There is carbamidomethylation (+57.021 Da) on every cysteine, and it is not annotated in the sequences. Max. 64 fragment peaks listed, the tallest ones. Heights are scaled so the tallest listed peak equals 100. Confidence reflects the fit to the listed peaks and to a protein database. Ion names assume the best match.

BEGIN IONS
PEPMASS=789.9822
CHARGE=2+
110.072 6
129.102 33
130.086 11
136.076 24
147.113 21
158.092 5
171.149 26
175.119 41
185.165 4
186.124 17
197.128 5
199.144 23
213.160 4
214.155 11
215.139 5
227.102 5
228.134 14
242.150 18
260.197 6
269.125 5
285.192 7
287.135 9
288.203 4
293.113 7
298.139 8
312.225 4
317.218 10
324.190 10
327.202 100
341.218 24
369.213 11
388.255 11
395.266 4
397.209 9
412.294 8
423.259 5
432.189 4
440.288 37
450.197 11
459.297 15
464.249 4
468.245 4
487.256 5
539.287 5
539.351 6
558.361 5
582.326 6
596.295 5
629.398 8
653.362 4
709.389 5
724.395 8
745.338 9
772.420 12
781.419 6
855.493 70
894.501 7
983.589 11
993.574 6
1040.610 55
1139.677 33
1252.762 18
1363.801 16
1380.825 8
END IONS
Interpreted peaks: 147.113 [y1 +K], 260.197 [y2 +I], 317.218 [y3 +G], 388.255 [y4 +A], 459.297 [y5 +A], 558.361 [y6 +V], 629.398 [y7 +A], 855.493 [y9 +PE], 983.589 [y10 +K], 1040.610 [y11 +G], 1139.677 [y12 +V], 1252.762 [y13 +L], 1380.825 [y14 +Q], 199.144 [b2 +VV], 327.202 [b3 +Q], 440.288 [b4 +L], 539.351 [b5 +V], 129.102 [y1-H2O], 130.086 [y1-NH3], 1363.801 [y14-NH3], 423.259 [b4-NH3], 171.149 [a2], 412.294 [a4], 185.165 [internal-LV-CO], 186.124 [internal-GK], 213.160 [internal-LV], 214.155 [internal-QL-CO], 227.102 [internal-PE], 228.134 [internal-VQ], 242.150 [internal-QL], 285.192 [internal-VGK], 298.139 [internal-PEA], 341.218 [internal-VQL], 397.209 [internal-PEAV], 468.245 [internal-PEAVA]
Best hit: VVQLVGKPEAVAAGIK
ID confidence: near certain, 99%
Alternative assignments: none close
PTMs: none | Chemical formula: C72H127N19O20 | Monoisotopic mass: 1577.9505 Da | Precursor mass error: -0.4 ppm | Measured neutral mass: 1577.950 Da

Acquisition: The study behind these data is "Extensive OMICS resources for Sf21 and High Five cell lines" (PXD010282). Species in the dataset: Spodoptera frugiperda and Trichoplusia ni. Experimental condition: strain: Sf21; material: cells; extract: tryptic peptides, high pH reversed-phase prefractionated; method: MaxQuant Andromeda peak list, HCD FTMS. Proteolytic enzyme: trypsin. Note that fragments of known charge are reported as if singly charged.